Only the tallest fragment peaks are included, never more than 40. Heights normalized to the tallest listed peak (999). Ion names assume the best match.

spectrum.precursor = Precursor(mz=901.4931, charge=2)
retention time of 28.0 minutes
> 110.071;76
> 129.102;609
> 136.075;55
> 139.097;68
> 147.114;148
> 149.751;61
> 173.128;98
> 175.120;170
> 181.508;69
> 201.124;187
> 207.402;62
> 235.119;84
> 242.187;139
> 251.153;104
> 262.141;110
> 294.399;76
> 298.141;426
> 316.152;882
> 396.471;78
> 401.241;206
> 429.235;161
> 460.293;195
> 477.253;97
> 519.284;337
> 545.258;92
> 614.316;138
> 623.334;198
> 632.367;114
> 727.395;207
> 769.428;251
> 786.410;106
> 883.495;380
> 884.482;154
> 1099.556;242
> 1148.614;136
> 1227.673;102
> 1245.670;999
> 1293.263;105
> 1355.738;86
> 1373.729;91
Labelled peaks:
y(1) 147.114
y(2) 262.141
y(5) 519.284
y(6) 632.367
y(7) 769.428
y(10) 1148.614
y(11) 1245.670
y(11)^2+ 623.334
b(2) 201.124
b(3) 316.152
b(4) 429.235
y(1)-H2O 129.102
y(11)-H2O 1227.673
y(12)-H2O 1355.738
b(3)-H2O 298.141
a(2) 173.128
a(4) 401.241
int. PH 235.119
int. LK 242.187
int. IH 251.153
int. PHEIHI 727.395
Imm-H 110.071
Best candidate: VTDLKPHEIHISGLDK 0.99
Modified residues: none | Chemical formula: C80H132N22O25 | Calculated monoisotopic mass: 1800.9734 Da | Error: -1.0 ppm | Explained intensity: 72% | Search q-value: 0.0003 | Protein: Nuclear pore membrane glycoprotein 210 (Gp210, A1Z6H7) | Protein positions: 1673-1688 | Neutral mass: 1800.972 Da | Residues whose order the peaks leave open: V1-T2, H7-I9, S12-L14

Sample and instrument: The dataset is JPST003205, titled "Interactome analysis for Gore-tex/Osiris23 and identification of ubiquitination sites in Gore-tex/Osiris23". The sample was prepared from Drosophila melanogaster. The study asks how the ER protein Gore-tex/Osiris23 (Gox) drives nanopore formation in Drosophila olfactory hair cuticle through ER-phagy and endocytosis. Affinity purification mass spectrometry of tagged Gox expressed in S2 cells was used to find interacting proteins, and a PTM analysis mapped Gox ubiquitination sites. Sample conditions: strain: Schneider 2 (S2) cells; material: cultured cells; medium: Sf-900II serum-free medium. Digestion of the proteins employed trypsin.